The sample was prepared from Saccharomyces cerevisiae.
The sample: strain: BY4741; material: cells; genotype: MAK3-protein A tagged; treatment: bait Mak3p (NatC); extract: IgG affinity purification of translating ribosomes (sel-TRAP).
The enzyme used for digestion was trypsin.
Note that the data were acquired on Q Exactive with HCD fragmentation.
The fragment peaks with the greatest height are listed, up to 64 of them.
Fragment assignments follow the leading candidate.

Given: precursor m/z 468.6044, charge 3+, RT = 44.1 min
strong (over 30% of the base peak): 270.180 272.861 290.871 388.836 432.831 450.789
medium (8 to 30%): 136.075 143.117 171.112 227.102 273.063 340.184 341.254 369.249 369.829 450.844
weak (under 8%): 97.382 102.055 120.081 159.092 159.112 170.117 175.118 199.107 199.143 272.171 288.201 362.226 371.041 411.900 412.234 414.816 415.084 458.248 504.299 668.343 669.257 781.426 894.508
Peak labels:
E immonium: 102.06
a2: 143.12
b2: 171.11
y1: 175.12
y2: 288.20
y10^3+: 411.90
y10^3+ isotope: 412.23
y8^2+: 504.30
y5: 668.34
y6: 781.43
y7: 894.51
Sequences that fit:
1) VAPELLLNEHIR, 0.90
Modified residues: none | Precursor error: -1.3 ppm | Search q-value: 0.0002 | Protein's organism: Saccharomyces cerevisiae | Measured neutral mass: 1402.791 Da